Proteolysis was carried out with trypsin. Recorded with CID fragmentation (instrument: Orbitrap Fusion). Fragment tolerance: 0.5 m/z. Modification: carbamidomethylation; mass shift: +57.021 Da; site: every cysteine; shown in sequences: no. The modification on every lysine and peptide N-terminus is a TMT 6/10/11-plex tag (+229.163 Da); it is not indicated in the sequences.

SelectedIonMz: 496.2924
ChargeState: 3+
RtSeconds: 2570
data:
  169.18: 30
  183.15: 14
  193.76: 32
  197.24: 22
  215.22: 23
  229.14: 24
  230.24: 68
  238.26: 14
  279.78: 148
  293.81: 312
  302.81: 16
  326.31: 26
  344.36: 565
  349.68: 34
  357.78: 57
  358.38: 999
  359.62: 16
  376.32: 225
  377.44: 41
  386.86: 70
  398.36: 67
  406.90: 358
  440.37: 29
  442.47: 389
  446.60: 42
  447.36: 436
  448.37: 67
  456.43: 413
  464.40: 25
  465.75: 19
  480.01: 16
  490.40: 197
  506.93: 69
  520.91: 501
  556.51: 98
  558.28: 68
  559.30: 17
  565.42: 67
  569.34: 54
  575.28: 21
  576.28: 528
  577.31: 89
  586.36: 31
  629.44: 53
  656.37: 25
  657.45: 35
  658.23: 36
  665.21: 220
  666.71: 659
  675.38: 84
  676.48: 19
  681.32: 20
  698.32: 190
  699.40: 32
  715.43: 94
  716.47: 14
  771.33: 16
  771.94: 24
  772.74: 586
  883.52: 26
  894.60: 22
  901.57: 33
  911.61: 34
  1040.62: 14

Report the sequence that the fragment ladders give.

For the precursor at m/z 496.2924 in charge state 3+, the neutral mass is 1485.855 Da.

y ions in order from the C-terminus, measured from water plus a proton (19.018):
y1 376.32: +357.30 = K(+229.16)
y2 447.36: +71.04 = A
y3 576.28: +128.92 = E
y4 675.38: +99.10 = V
y5 772.74: +97.36 = P
y6 901.57: +128.83 = E
Spacing between the final y ion and MH+: 585.29 = a gap, not read here

Reading the b ions from the N-terminus, with a proton (1.007) as the start:
b? 586.36: +585.35 = a gap, not read here
b? 715.43: +129.07 = E
b? 911.61: +196.18 = a gap that may be P + V (this step gives no order)
b? 1040.62: +129.01 = E
Gap from the last b ion to MH+ - H2O: 428.23 = a gap that may be A + K(+229.16) (this step gives no order)

These singly charged ions give only part of the sequence: [585.35]EPVEAK.

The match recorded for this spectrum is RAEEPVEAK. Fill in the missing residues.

(tmt)-RAE accounts for the 585.35 gap (calc. 585.344).
Total: 1485.856 Da calculated, 1485.855 Da from the precursor.

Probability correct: 0.99
What each peak is: y1 = 376.32, y2 = 447.36, y3 = 576.28, y4 = 675.38, y5 = 772.74, y5(2+) = 386.86, y6 = 901.57, b1(2+) = 193.76, b3 = 586.36, b3(2+) = 293.81, b4 = 715.43, b5(2+) = 406.90, b6 = 911.61, b6(2+) = 456.43, b7 = 1040.62, b7(2+) = 520.91, b8(2+) = 556.51, y4-H2O = 657.45, y6-H2O(2+) = 442.47, b2-NH3 = 440.37, b3-NH3 = 569.34, b4-NH3 = 698.32, b4(2+) or a1 = 358.38, prec-H2O(3+) = 490.40, y1 iso1 = 377.44, y2 iso1 = 448.37, y3 iso1 = 577.31, y4 iso1 = 676.48, b4-NH3 iso1 = 699.40, b4 iso1 = 716.47